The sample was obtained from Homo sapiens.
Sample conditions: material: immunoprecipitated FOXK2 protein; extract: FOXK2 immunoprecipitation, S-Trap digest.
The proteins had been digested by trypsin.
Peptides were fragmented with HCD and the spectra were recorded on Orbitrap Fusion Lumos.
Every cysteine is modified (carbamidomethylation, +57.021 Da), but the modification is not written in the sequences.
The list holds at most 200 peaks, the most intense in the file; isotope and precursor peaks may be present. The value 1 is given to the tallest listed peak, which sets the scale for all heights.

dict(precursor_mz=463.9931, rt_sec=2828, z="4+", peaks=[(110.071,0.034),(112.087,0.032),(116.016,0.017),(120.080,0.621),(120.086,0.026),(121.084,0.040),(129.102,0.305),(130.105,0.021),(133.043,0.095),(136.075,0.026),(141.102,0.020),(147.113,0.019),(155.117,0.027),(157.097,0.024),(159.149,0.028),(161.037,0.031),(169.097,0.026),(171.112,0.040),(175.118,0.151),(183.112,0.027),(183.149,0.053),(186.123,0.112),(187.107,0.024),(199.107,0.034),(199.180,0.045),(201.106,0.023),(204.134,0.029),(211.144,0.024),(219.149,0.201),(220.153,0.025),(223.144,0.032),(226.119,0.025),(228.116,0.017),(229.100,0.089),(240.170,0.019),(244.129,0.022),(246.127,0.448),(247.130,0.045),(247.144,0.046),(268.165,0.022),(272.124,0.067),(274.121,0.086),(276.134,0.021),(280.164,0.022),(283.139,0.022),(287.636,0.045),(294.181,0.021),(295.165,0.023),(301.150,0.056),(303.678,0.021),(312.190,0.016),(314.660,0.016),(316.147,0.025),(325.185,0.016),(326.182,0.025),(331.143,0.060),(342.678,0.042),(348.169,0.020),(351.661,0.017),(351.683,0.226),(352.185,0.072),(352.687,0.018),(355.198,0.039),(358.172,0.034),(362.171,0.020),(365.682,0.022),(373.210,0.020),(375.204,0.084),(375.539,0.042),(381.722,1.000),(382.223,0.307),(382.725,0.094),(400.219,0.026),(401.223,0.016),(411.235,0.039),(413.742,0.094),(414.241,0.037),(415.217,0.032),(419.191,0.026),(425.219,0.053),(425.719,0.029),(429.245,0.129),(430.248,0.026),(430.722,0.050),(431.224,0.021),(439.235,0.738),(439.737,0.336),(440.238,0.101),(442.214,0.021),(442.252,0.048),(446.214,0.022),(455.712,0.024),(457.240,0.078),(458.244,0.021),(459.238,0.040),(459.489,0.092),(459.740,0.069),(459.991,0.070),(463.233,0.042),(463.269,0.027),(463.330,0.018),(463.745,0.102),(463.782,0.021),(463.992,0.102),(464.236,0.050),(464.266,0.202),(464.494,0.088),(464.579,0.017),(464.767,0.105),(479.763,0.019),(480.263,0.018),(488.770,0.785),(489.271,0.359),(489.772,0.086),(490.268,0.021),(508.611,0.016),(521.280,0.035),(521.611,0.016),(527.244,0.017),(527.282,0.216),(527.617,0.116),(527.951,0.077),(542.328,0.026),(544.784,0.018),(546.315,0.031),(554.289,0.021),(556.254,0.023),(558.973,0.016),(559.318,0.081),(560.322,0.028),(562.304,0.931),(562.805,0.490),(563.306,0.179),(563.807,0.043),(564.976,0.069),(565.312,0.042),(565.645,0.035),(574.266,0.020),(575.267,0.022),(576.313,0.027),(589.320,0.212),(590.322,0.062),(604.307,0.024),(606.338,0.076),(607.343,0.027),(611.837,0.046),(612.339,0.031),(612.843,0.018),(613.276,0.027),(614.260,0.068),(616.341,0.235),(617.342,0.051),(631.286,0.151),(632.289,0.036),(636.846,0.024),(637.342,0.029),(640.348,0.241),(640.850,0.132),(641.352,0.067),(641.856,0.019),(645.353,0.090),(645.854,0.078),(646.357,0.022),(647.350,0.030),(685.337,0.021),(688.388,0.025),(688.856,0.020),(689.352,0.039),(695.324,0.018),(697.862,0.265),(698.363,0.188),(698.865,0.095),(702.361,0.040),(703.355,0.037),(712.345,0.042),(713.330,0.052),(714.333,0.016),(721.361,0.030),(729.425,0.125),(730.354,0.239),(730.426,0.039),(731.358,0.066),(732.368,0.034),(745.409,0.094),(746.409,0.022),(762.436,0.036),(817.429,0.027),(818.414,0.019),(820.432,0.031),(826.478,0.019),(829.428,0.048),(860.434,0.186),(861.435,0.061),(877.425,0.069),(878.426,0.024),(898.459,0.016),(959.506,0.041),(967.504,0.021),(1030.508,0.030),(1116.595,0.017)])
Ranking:
1. CLGKN[Deamidated]GVFVDGVFQRR, 99%
Modifications: deamidation on N5 | Molecular formula: C81H129N25O23S | Error: +1.0 ppm | Explained intensity: 75% | Source protein: Forkhead box protein K2 (FOXK2, Q01167) | Residues: 115-130 | Neutral mass: 1851.943 Da | Order taken from the database: G11-V12, F13-R15
Identified fragments:
y6 2+ 381.72
y9 2+ 562.30
y8 2+ 488.77
y7 2+ 439.24
immonium F 120.08
y9 2+ M+1 562.81
a2 246.13
y8 2+ M+1 489.27
y7 2+ M+1 439.74
y6 2+ M+1 382.22
internal GV-CO 129.10
y12 2+ 697.86
y11 2+ 640.35
b7 730.35
y14 3+ 527.28
y4-NH3 589.32
internal VF-CO 219.15
y12 2+ M+1 698.36
y7-NH3 860.43
y9 2+ M+2 563.31
y1 175.12
b6 631.29
y11 2+ M+1 640.85
y14 3+ M+1 527.62
internal GK 186.12
precursor 4+ 463.99
y7 2+ M+2 440.24
y12 2+ M+2 698.87
a1 133.04
y6 2+ M+2 382.73
y6-NH3 745.41
precursor-H2O 4+ 459.49
b2 274.12
y8 2+ M+2 489.77
y9 3+ 375.20
y14 3+ M+2 527.95
precursor-NH3 4+ M+1 459.99
y15 3+ 564.98
b8 877.43
precursor-NH3 4+ 459.74
b6-NH3 614.26
internal N[Deamidated]GV 272.12
y11 2+ M+2 641.35
b7 M+1 731.36
y4-NH3 M+1 590.32
y7-NH3 M+1 861.44
b3 331.14
internal GKN[Deamidated] 301.15
b7-NH3 713.33
y7-NH3 2+ 430.72
y3-NH3 442.25
y10 2+ 611.84
internal VF 247.14
a2 M+1 247.13
b5 2+ 287.64
y9 2+ M+3 563.81
y9 3+ M+1 375.54
b7-H2O 712.35
y15 3+ M+1 565.31
y8-NH3 959.51
internal LG 171.11
immonium F M+1 121.08
b4 459.24
a7 702.36
y12-NH3 2+ 689.35
b6 M+1 632.29
y6 762.44
y15 3+ M+2 565.65
internal GKN[Deamidated]G 358.17
immonium R-NH3 112.09
y10 2+ M+1 612.34
b6-H2O 613.28
internal N[Deamidated]GVF 419.19
internal KN[Deamidated]GV 400.22
y5-NH3 688.39
internal VF-CO M+1 220.15
b6 2+ 316.15
y8 3+ 326.18
internal GV 157.10
b8 M+1 878.43
b5-H2O 556.25
y4-NH3 2+ 295.17
internal KN[Deamidated] 244.13
b7 2+ 365.68
y6-NH3 M+1 746.41
b4-NH3 442.21
internal GV-CO M+1 130.11
y7-NH3 2+ M+1 431.22
internal FQ 276.13
y4 2+ 303.68
b5 574.27
y12-H2O 2+ 688.86
y6-NH3 2+ 373.21
internal FVD 362.17
y8-H2O 2+ 479.76
y11 2+ M+3 641.86
y10 2+ M+2 612.84
y8-H2O 2+ M+1 480.26
b7-NH3 M+1 714.33